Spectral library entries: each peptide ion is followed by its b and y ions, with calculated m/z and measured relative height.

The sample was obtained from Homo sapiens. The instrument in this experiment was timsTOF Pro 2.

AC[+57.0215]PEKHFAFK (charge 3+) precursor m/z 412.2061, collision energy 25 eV
294.181 ... 1.000 "y2"
365.218 ... 0.108 "y3"
435.700 ... 0.265 "b7++"
453.745 ... 0.637 "y7++"
502.272 ... 0.971 "y8++"
512.287 ... 0.608 "y4"
649.346 ... 0.755 "y5"
777.441 ... 1.000 "y6"
906.483 ... 0.382 "y7"

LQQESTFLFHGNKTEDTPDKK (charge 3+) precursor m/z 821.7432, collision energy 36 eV
242.150 ... 0.742 "b2"
499.251 ... 1.000 "b4"
588.335 ... 0.758 "y5"
685.339 ... 0.823 "y12++"
816.412 ... 0.693 "b14++"
982.989 ... 0.419 "y17++"
1111.540 ... 0.452 "y19++"

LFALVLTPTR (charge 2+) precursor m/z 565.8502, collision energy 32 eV
261.160 ... 1.000 "b2"
332.197 ... 0.398 "b3"
373.219 ... 0.580 "y3"
445.281 ... 0.477 "b4"
474.267 ... 0.625 "y4"
544.349 ... 0.398 "b5"
587.351 ... 0.455 "y5"
686.420 ... 0.625 "y6"
799.504 ... 0.955 "y7"
870.541 ... 0.602 "y8"
1017.609 ... 0.477 "y9"

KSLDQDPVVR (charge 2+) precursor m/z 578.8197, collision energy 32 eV
274.187 ... 0.030 "y2"
329.218 ... 0.060 "b3"
373.256 ... 0.161 "y3"
444.245 ... 0.108 "b4"
470.309 ... 1.000 "y4"
572.304 ... 0.060 "b5"
585.336 ... 0.161 "y5"
687.331 ... 0.193 "b6"
713.394 ... 0.025 "y6"
828.421 ... 0.181 "y7"
883.452 ... 0.063 "b8"
941.505 ... 0.118 "y8"
982.520 ... 0.088 "b9"
1028.537 ... 0.746 "y9"

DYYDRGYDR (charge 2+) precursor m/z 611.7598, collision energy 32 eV
279.098 ... 1.000 "b2"
290.146 ... 0.301 "y2"
442.161 ... 0.108 "b3"
510.231 ... 0.108 "y4"
713.289 ... 0.247 "b5"
933.374 ... 0.559 "b7"
1048.401 ... 0.355 "b8"